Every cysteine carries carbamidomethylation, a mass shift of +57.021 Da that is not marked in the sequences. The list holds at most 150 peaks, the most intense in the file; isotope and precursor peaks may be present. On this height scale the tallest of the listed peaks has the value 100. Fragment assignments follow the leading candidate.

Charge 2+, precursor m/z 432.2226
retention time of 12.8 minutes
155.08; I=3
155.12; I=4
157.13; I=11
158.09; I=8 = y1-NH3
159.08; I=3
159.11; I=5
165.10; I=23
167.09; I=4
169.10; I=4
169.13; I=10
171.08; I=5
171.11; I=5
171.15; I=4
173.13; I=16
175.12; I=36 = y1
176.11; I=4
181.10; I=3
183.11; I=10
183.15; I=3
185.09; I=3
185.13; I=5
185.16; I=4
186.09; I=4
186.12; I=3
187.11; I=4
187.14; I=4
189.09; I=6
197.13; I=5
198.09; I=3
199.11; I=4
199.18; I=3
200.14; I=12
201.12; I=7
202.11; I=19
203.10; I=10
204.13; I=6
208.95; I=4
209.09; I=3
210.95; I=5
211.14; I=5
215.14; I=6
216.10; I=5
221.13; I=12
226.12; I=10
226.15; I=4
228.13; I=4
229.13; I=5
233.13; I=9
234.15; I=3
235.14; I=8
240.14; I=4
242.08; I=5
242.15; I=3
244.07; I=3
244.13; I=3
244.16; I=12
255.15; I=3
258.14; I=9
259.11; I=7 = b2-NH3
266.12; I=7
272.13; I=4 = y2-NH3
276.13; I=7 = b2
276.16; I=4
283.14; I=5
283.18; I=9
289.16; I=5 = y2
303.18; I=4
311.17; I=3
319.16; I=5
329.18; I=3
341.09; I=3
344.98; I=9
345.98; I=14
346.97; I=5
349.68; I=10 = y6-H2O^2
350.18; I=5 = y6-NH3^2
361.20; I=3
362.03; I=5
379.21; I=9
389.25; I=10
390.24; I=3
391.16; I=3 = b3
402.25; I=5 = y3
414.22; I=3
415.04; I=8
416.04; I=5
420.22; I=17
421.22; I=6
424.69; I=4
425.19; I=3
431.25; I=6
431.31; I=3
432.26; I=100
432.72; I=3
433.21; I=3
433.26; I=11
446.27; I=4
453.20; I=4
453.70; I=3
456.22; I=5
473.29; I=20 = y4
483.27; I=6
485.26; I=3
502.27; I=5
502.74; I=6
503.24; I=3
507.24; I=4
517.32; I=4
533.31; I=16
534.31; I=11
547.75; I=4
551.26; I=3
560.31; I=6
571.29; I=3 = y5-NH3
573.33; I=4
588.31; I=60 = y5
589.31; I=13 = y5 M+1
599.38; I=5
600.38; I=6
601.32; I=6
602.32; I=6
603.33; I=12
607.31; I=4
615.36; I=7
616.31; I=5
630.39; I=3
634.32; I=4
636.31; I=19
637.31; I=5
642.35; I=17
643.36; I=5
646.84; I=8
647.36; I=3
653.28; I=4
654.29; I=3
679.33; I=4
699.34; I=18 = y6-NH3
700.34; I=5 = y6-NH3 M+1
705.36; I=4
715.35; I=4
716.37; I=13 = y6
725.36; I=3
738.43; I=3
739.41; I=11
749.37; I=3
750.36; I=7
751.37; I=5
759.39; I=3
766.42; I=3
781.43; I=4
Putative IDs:
1) FQDAINR [firm, 99%]
Modifications: none | Elemental formula: C37H58N12O12 | Monoisotopic mass: 862.4297 Da | Matched intensity: 20% | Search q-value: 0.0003 | Measured neutral mass: 862.431 Da | Residues whose order the peaks leave open: none

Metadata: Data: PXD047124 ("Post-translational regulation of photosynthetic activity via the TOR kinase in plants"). The sample was taken from Nicotiana benthamiana. Recorded for this sample: material: leaf; treatment: biotin labelling; extract: streptavidin enrichment of biotinylated proteins. Proteins were proteolysed with trypsin. Spectra from Q Exactive, fragmentation method HCD.